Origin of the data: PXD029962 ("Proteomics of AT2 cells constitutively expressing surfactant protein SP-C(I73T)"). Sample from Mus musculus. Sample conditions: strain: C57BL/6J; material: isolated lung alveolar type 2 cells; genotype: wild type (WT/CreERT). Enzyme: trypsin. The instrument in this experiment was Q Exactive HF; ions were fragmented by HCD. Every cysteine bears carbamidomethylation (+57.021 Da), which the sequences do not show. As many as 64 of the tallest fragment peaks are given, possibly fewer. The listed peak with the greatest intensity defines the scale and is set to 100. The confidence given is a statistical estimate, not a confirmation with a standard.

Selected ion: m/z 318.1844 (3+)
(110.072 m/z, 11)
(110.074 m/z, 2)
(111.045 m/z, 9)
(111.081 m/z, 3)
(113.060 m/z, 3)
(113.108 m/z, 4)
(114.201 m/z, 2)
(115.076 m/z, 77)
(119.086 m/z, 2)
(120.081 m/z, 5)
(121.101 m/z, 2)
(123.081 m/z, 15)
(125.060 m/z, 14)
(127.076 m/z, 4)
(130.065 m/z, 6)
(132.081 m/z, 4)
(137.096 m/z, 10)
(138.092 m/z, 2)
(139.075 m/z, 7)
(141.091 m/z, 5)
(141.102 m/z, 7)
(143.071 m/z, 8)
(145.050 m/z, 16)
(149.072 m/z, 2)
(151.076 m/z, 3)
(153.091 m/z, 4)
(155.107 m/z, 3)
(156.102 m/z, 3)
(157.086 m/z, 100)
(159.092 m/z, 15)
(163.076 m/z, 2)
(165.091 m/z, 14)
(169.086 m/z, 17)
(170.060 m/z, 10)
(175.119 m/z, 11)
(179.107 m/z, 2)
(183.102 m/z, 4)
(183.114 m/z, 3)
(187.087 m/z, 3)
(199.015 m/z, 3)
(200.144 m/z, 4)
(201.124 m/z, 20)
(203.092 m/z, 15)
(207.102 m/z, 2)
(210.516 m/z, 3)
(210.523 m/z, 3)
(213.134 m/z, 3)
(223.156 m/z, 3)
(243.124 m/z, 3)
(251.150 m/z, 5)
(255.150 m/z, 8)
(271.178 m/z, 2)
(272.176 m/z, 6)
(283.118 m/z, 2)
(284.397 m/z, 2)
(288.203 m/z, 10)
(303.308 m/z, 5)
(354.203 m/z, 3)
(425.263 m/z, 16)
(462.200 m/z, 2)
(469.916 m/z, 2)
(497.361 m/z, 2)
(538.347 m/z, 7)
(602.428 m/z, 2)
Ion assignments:
y1 +R 175.119
y2 +I 288.203
y3 +H 425.263
y3 2+ 213.134
y4 +L 538.347
y2-NH3 271.178
y5-NH3 2+ 354.203
a2 201.124
imm H 110.072
imm W 159.092
Top candidate: DLWLHIR, probability 90%
PTMs: none
Chemical formula: C45H69N13O10
Theoretical neutral mass: 951.5290 Da
Mass error: +2.4 ppm
Explained intensity: 18%
Bonds covered: 4 of 6
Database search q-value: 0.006
Taxon: Mus musculus
Order taken from the database: D1-W3